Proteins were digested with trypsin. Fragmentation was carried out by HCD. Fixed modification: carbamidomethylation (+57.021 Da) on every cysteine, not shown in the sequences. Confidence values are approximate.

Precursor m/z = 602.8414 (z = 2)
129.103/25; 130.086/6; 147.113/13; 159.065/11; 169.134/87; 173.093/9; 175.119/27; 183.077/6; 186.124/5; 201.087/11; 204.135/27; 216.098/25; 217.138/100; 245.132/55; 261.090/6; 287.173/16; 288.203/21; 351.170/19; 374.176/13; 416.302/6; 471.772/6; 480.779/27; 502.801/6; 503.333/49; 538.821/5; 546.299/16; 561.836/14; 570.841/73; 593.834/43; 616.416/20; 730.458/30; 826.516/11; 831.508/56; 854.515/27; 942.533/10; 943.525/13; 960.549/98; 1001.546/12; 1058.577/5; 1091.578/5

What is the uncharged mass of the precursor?
Taking the proton mass 1.00728 off the m/z and then multiplying by 2 gives 1203.668 Da.

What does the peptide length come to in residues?
Number of residues: 10.

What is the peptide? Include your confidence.
LMETNLSKLR
Match confidence: 0.99

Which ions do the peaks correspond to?
217.138 -> a2; 960.549 -> y8; 831.508 -> y7; 245.132 -> b2; 503.333 -> y4; 593.834 -> prec-H2O++; 730.458 -> y6; 175.119 -> y1; 480.779 -> y8++; 216.098 -> TN internal; 288.203 -> y2; 616.416 -> y5; 546.299 -> y9++; 374.176 -> b3; 943.525 -> y8-NH3; 942.533 -> y8-H2O; 416.302 -> y3; 261.090 -> ME internal; 471.772 -> y8-H2O++

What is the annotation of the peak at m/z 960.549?
m/z 960.549, ion y8, the last 8 residues (ETNLSKLR), charge 1+.

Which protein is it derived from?
Nuclear receptor-interacting protein 3 (NRIP3, Q9NQ35), residues 68 to 77.

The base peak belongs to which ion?
The ion a2 accounts for m/z 217.138: the first 2 residues (LM), charge 1+, minus CO.

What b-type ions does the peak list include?
b2 and b3.